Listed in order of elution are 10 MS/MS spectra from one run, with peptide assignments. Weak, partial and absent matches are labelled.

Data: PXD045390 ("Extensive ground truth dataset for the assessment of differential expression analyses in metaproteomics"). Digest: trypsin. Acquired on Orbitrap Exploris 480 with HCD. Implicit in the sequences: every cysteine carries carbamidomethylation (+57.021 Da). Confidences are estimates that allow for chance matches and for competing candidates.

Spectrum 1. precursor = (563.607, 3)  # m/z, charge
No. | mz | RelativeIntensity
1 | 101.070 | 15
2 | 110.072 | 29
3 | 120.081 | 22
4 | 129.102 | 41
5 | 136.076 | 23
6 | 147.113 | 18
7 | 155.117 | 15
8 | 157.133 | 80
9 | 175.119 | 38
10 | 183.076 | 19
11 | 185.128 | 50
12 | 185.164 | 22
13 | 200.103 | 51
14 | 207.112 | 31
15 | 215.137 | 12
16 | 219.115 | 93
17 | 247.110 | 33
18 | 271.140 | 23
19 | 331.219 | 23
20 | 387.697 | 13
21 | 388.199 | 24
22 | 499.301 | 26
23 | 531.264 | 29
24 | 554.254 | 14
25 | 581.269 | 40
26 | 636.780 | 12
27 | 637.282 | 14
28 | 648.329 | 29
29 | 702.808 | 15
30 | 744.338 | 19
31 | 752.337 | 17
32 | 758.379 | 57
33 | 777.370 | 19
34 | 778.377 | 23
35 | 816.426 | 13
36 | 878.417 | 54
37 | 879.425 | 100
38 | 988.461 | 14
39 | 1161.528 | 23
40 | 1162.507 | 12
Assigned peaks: 147.113: y1, 878.417: y8, 1161.528: y11, 581.269: y11++, 702.808: y13++, 752.337: y14++, 185.128: b2, 129.102: y1-H2O, 636.780: y12-NH3++, 157.133: a2, 101.070: imm. Q, 110.072: imm. H, 637.282: y12-NH3++ 13C, 879.425: y8 13C
Leading candidate: ALVDQPDADHGDIGHK with an M+1 precursor
Posterior probability: 90%
Other contenders: none in contention

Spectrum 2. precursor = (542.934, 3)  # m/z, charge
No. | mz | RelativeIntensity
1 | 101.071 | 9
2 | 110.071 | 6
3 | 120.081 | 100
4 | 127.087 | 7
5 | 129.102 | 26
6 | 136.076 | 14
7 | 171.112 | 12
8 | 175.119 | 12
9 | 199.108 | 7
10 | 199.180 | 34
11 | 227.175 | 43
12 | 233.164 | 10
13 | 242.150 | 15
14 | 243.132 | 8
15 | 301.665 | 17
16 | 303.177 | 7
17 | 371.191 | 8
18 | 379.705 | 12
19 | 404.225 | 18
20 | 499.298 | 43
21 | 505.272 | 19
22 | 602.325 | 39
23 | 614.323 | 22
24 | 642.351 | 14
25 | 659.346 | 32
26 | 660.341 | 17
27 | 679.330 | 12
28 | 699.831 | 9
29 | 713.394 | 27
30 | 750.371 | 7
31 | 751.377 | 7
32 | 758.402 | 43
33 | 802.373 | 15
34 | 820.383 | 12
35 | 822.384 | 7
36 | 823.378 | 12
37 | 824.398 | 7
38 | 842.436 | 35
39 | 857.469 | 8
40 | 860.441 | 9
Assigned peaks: 175.119: y1, 303.177: y3, 404.225: y4, 505.272: y5, 602.325: y6, 301.665: y6++, 659.346: y7, 199.108: b2, 820.383: b9, 802.373: b9-H2O, 171.112: a2, 371.191: internal-PTTA, 120.081: imm. F, 136.076: imm. Y
Leading candidate: TPVGYASGSFGPTTAGR with an M+1 precursor
Posterior probability: 99%
Other contenders: none in contention

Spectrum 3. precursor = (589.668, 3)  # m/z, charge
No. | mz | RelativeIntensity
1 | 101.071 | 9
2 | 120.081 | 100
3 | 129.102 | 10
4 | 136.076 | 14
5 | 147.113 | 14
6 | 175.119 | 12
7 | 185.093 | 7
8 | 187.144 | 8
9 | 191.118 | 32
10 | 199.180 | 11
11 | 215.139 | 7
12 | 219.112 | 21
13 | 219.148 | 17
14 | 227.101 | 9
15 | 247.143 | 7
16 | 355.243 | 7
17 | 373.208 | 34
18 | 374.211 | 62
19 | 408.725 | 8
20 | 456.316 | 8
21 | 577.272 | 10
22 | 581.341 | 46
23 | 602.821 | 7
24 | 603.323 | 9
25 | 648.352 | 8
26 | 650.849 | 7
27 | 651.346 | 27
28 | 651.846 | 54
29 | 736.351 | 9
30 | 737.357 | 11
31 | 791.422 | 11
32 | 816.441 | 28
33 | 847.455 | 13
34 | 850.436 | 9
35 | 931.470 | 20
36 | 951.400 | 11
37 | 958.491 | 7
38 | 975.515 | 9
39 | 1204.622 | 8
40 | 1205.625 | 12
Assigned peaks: 147.113: y1, 456.316: y4, 847.455: y7, 975.515: y8, 355.243: b3, 581.341: b5, 129.102: y1-H2O, 958.491: y8-NH3, 120.081: b2-NH3++, 101.071: imm. Q
Leading candidate: RVVPEPLQFDEPLVK with an M+1 precursor
Posterior probability: 90%
Other contenders: none in contention

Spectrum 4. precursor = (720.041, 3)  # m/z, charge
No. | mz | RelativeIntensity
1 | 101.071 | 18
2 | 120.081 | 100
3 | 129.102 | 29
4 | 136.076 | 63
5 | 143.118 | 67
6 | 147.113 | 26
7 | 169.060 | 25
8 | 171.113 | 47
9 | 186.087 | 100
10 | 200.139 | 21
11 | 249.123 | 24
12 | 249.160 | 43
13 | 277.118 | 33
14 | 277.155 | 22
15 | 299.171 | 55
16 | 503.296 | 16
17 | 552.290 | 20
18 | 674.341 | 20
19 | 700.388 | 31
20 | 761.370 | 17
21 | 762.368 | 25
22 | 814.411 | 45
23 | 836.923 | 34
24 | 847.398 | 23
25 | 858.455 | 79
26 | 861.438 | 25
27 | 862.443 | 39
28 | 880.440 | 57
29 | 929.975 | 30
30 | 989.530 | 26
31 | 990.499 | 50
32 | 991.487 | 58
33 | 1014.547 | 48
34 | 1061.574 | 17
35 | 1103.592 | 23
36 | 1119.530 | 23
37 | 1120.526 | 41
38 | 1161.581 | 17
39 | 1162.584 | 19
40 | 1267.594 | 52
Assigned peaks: 147.113: y1, 674.341: y12++, 836.923: y15++, 880.440: y16++, 929.975: y17++, 186.087: b2, 299.171: b3, 129.102: y1-H2O, 169.060: b2-NH3, 101.071: imm. Q, 136.076: imm. Y
Leading candidate: GQLVSPLDPMRPDSPYGLSK with an M+1 precursor
Posterior probability: 90%
Other contenders: none in contention

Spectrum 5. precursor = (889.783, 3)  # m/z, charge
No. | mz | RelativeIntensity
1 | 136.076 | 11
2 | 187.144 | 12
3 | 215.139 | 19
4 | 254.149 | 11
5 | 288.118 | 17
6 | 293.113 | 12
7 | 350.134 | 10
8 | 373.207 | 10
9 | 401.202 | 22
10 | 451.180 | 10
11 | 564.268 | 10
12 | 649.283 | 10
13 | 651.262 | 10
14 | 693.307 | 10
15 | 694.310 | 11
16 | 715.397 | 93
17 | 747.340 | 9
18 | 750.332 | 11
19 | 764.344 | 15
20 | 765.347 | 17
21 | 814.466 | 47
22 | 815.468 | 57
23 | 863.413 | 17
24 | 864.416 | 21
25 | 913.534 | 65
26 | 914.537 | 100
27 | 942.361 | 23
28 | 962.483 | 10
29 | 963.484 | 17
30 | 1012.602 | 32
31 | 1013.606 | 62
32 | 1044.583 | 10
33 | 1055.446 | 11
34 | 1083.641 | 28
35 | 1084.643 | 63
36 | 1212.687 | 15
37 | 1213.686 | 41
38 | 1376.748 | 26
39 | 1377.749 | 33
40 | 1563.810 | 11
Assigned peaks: 1044.583: y9
Leading candidate: LSTDTGNLVFTGQGDDPDTLETLKK with an M+2 precursor
Posterior probability: 50%
Other contenders: KTMSWQTLSEQLVGSVDLADRM[Oxidation]R (confidence 5%)
The fragments do not clearly separate these candidates.

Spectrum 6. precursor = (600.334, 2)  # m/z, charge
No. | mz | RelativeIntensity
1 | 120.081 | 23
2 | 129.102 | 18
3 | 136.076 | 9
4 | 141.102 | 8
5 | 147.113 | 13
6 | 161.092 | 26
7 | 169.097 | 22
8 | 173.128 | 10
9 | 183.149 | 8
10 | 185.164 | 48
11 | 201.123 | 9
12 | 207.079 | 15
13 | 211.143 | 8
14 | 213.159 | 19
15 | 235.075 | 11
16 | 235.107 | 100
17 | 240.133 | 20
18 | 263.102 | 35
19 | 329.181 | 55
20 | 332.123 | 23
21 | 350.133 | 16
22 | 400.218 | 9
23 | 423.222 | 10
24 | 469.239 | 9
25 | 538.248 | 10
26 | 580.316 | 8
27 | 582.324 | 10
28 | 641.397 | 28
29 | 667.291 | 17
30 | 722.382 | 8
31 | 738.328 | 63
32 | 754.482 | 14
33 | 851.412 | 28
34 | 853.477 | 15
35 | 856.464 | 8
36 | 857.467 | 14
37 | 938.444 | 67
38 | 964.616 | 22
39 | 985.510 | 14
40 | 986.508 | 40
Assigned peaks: 161.092: y2, 329.181: y4, 400.218: y5, 469.239: b6-H2O, 582.324: b7-H2O, 853.477: b10-H2O
Leading candidate: AGGTVTLLSAPAAA
Posterior probability: 60%
Other contenders: none in contention

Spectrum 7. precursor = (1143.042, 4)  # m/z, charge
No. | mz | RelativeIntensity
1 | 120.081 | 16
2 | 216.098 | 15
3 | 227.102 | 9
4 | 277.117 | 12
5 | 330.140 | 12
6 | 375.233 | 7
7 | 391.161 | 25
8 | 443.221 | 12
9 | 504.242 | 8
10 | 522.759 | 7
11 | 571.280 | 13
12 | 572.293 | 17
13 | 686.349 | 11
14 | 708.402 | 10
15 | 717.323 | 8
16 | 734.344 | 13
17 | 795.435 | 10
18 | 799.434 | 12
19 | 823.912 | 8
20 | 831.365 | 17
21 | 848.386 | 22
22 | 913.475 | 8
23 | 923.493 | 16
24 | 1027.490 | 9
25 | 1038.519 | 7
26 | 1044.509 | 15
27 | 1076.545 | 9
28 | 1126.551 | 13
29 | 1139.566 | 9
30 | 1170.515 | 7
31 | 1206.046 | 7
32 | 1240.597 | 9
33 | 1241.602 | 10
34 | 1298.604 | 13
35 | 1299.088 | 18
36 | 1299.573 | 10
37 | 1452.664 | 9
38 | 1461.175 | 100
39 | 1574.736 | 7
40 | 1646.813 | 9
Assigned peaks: 375.233: y3, 708.402: y6, 795.435: y7, 923.493: y8, 1038.519: y9, 1139.566: y10, 1206.046: y21++, 1461.175: y26++, 1574.736: y28++, 216.098: b2, 330.140: b3, 443.221: b4, 571.280: b5, 734.344: b6, 848.386: b7, 1044.509: b9, 1646.813: b14, 1452.664: y26-NH3++, 717.323: b6-NH3, 831.365: b7-NH3, 1027.490: b9-NH3, 1126.551: b10-NH3, 227.102: internal-PE, 277.117: internal-FE, 391.161: internal-FEN, 504.242: internal-FENL, 686.349: internal-PVVFEN, 120.081: imm. F
Leading candidate: TNNLQYNPVVFENLPEVNAAYDAGRCDVYTTDQSGLYSLR with an M+2 precursor
Posterior probability: 90%
Other contenders: none in contention

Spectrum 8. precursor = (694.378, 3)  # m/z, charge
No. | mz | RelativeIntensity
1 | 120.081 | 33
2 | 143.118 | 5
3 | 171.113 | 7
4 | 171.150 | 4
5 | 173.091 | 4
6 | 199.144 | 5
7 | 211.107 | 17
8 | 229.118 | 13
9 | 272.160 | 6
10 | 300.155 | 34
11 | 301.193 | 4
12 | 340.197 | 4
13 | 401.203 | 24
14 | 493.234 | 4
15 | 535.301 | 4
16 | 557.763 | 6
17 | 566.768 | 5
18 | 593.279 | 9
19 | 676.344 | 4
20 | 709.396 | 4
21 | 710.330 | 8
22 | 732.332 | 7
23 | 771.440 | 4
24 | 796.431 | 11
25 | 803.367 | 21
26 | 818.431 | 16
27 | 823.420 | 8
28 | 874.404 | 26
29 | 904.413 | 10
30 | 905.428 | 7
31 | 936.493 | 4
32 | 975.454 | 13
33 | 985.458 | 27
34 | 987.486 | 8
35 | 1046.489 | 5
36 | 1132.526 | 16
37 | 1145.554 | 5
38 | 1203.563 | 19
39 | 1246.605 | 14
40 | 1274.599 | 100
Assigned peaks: 340.197: y3, 709.396: y7, 796.431: y8, 199.144: b2, 771.440: b7, 171.150: a2
Leading candidate: VVAPQLYIACGISGAIQHLA
Posterior probability: 90%
Other contenders: none in contention

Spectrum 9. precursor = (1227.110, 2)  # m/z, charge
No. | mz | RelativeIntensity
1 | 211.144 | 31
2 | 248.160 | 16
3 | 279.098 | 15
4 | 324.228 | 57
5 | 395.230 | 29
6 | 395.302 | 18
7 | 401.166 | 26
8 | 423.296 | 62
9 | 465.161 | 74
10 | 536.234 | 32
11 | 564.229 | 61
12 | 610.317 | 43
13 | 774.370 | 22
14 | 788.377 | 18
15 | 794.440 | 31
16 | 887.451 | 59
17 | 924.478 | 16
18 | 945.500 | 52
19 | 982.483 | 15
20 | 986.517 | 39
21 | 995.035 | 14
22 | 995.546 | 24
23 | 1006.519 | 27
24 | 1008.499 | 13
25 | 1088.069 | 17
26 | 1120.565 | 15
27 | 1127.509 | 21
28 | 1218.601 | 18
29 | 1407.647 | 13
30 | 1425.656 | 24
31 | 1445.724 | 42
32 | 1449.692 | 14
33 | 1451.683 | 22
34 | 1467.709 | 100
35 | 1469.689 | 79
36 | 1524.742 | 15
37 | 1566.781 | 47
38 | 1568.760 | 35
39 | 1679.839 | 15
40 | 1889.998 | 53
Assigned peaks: 248.160: y2, 395.230: y3, 610.317: y5, 794.440: y7, 1006.519: y9, 1120.565: y10, 1467.709: y13, 1566.781: y14, 1889.998: y17, 945.500: y17++, 995.035: y18++, 1088.069: y20++, 279.098: b2, 465.161: b4, 564.229: b5, 774.370: b7, 887.451: b8, 986.517: b9, 1449.692: y13-H2O, 536.234: a5, 1218.601: p-NH3++, 211.144: internal-PL, 324.228: internal-PLI, 401.166: internal-DADV, 423.296: internal-VPLI
Leading candidate: YDADVPLIVPEVNPDAISQFTK with a sodium ion in place of a proton (+21.982 Da) (unlocalised)
Posterior probability: 90%
Other contenders: none in contention

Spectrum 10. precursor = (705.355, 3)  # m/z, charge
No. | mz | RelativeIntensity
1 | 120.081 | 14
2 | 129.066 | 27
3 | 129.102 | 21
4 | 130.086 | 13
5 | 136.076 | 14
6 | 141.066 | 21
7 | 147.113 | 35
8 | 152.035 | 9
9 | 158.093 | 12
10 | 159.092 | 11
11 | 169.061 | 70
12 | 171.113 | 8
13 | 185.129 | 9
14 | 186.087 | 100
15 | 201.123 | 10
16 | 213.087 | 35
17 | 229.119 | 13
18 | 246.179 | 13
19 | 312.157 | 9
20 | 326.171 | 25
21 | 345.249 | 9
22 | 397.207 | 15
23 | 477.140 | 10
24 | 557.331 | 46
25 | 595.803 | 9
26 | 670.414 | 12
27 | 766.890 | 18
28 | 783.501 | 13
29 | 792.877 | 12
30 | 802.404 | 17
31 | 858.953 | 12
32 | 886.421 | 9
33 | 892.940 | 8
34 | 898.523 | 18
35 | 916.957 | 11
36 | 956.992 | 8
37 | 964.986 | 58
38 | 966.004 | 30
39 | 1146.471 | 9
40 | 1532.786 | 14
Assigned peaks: 147.113: y1, 246.179: y2, 345.249: y3, 557.331: y5, 670.414: y6, 783.501: y7, 898.523: y8, 1532.786: y13, 766.890: y13++, 802.404: y14++, 858.953: y15++, 964.986: y17++, 186.087: b2, 129.102: y1-H2O, 130.086: y1-NH3, 169.061: b2-NH3, 158.093: a2, 185.129: internal-IA, 201.123: internal-DI-CO, 213.087: internal-PD, 229.119: internal-DI, 312.157: internal-PDV, 326.171: internal-PDI, 397.207: internal-PDIA, 159.092: imm. W
Leading candidate: GQPDIAPEAWIDLLPDVVK, carrying a calcium ion in place of two protons (+37.947 Da) at an undetermined site
Posterior probability: 90%
Other contenders: none in contention